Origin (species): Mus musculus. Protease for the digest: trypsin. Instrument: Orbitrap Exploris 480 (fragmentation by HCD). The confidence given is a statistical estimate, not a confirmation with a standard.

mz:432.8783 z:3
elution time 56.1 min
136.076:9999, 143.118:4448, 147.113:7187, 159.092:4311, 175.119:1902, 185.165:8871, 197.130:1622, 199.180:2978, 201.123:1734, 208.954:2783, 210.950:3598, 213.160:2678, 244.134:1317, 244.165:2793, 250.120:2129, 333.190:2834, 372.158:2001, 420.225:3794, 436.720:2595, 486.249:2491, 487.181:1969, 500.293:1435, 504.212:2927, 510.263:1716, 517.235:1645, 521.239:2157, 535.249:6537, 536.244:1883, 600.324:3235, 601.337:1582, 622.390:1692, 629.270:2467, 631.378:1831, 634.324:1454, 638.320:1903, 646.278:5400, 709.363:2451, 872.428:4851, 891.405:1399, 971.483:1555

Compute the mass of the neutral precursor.
The neutral mass is 1295.613 Da, from (m/z − 1.00728) × 3.

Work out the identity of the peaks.
147.113 -> y1 | 333.190 -> y2 | 420.225 -> y3 | 535.249 -> y4 | 891.405 -> y7 | 510.263 -> y8++ | 521.239 -> b4 | 634.324 -> b5 | 517.235 -> y4-H2O | 646.278 -> y5-NH3 | 504.212 -> b4-NH3 | 250.120 -> a2 | 136.076 -> imm(Y) | 159.092 -> imm(W)

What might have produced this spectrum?
NYKDIQDSWK (0.99)

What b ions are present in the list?
b4 and b5.

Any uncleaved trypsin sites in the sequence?
1, located after K3.

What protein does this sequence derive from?
Alpha-N-acetylgalactosaminidase (Naga, Q9QWR8), residues 214 to 223.

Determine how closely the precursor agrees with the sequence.
m/z (calc) = 432.8788; error = -1.2 ppm.